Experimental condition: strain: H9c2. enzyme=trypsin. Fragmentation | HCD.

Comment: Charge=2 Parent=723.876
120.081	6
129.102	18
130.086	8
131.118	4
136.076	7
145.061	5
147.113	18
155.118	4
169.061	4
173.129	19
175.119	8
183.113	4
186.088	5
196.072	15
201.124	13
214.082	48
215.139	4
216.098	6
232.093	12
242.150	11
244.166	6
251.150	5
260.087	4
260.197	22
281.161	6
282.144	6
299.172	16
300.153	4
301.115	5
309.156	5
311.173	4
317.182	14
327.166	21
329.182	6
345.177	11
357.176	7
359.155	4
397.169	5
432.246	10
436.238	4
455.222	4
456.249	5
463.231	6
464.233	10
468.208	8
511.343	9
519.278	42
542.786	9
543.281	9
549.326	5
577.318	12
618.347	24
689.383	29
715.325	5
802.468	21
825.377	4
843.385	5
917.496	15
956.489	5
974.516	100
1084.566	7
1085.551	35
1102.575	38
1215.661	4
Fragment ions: y1 +K 147.113, y2 +I 260.197, y4 +GD 432.246, y5 +S 519.278, y6 +V 618.347, y7 +A 689.383, y8 +L 802.468, y9 +D 917.496, y10 +G 974.516, y11 +Q 1102.575, y12 +L 1215.661, b2 +GS 145.061, b3 +S 232.093, b4 +L 345.177, y1-H2O 129.102, y1-NH3 130.086, y11-H2O 1084.566, y11-NH3 1085.551, y11-H2O++ 542.786, y11-NH3++ 543.281, b3-H2O 214.082, b4-H2O 327.166, b5-H2O 455.222, a4 317.182, int. SL-CO 173.129, int. SL-H2O 183.113, int. QG 186.088, int. SL 201.124, int. LQ 242.150, int. SGD 260.087, int. LQG 299.172, int. QGD 301.115, int. SLQ-H2O 311.173, int. SLQ 329.182, int. GDLA 357.176, int. VSGD 359.155
Peptide call: GSSLQGDLAVSGDIK [confident, 99%]
Modified residues: none; Calculated mass: 1445.7362 Da; Share of listed intensity explained: 78%